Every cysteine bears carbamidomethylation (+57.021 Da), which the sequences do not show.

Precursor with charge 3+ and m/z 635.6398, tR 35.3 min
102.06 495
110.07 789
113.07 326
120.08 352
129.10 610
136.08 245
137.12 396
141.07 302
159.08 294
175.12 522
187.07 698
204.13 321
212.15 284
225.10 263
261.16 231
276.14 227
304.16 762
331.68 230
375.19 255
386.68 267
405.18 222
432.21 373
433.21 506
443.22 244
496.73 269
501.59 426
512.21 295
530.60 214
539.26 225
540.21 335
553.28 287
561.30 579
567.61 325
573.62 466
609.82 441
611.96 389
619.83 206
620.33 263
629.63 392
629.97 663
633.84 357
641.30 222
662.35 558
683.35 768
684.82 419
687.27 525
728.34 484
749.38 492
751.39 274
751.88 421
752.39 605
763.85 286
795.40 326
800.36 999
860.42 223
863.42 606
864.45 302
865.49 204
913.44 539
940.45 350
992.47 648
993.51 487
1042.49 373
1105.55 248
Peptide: ADESHFLIENSTKEER [confident]
Monoisotopic mass: 1903.8912 Da
Explained intensity: 69%
Observed mass: 1903.898 Da
Order taken from the database: none
Labelled peaks:
- y1, 175.12
- y2, 304.16
- y3, 433.21
- y4, 561.30
- y5, 662.35
- y5 2+, 331.68
- y6, 749.38
- y6 2+, 375.19
- y7, 863.42
- y7 2+, 432.21
- y8, 992.47
- y8 2+, 496.73
- y9, 1105.55
- y9 2+, 553.28
- y10 2+, 609.82
- y11 2+, 683.35
- y12 2+, 751.88
- y13 2+, 795.40
- y13 3+, 530.60
- y14 3+, 573.62
- y15 3+, 611.96
- b2, 187.07
- b5, 540.21
- b6, 687.27
- b7, 800.36
- b8, 913.44
- b9, 1042.49
- b13-NH3 2+, 728.34
- a2, 159.08
- a5, 512.21
- precursor-H2O 3+, 629.63
- precursor-NH3 3+, 629.97
- SH internal, 225.10
- FL internal, 261.16
- imm E, 102.06
- imm H, 110.07
- imm F, 120.08
- y12 2+ M+1, 752.39

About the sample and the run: The analysed material came from Homo sapiens. Recorded for this sample: extract: whole proteome; method: triplex SILAC (light/medium/heavy), basic reversed-phase fractionation, Q Exactive; silac mix: light DMSO, medium lenalidomide 1 uM, heavy lenalidomide 10 uM; fraction: 11. Enzyme: trypsin. Fragmentation mode: HCD.